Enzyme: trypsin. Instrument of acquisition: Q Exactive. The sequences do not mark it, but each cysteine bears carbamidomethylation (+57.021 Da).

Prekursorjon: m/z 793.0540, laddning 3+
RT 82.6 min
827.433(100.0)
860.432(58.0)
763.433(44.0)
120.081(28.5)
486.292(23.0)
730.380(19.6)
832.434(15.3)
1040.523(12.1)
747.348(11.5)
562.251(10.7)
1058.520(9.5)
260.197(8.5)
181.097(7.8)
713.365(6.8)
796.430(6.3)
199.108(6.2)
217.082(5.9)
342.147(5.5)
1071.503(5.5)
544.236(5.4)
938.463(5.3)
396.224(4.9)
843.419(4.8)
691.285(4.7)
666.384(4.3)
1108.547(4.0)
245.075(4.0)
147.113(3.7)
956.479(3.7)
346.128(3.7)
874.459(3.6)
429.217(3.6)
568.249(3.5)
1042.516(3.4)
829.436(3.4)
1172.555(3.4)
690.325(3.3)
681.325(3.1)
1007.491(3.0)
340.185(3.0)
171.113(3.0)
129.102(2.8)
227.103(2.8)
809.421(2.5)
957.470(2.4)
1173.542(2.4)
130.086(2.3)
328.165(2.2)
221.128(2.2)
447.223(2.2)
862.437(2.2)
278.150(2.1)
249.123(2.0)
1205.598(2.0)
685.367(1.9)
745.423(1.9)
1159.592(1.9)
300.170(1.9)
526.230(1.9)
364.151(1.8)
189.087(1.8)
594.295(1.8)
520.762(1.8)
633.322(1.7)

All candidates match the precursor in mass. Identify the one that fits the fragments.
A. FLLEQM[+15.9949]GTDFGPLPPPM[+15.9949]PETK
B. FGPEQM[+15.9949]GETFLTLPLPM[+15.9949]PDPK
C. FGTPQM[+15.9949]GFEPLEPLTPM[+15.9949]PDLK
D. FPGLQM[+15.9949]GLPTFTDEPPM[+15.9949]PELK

Which one? D, FPGLQM[+15.9949]GLPTFTDEPPM[+15.9949]PELK. Count of matched b and y ions: 1 for A, 1 for B, 2 for C and 14 for D.

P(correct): 99%
Labelled peaks: [(120.081, "immonium F"), (129.102, "y1-H2O"), (130.086, "y1-NH3"), (147.113, "y1"), (171.113, "internal GL"), (181.097, "internal PT-H2O"), (189.087, "internal TD-CO"), (199.108, "internal PT"), (217.082, "internal TD"), (221.128, "internal TF-CO"), (227.103, "internal EP"), (245.075, "internal DE"), (249.123, "internal TF"), (260.197, "y2"), (340.185, "internal PEL"), (342.147, "internal PPM[+15.9949]"), (364.151, "internal FTD"), (396.224, "internal PGLQ"), (447.223, "internal PTFT"), (486.292, "y4"), (562.251, "internal PTFTD"), (633.322, "y5"), (666.384, "y6-CH4SO"), (681.325, "internal PPM[+15.9949]PEL"), (690.325, "b6"), (730.380, "y6"), (747.348, "b7"), (763.433, "y7-CH4SO"), (796.430, "b8-CH4SO"), (809.421, "y7-H2O"), (827.433, "y7"), (832.434, "a8"), (860.432, "b8"), (938.463, "y8-H2O"), (956.479, "y8"), (1040.523, "b10-H2O"), (1058.520, "b10"), (1071.503, "y9"), (1108.547, "y10-CH4SO"), (1172.555, "y10"), (1205.598, "b11")]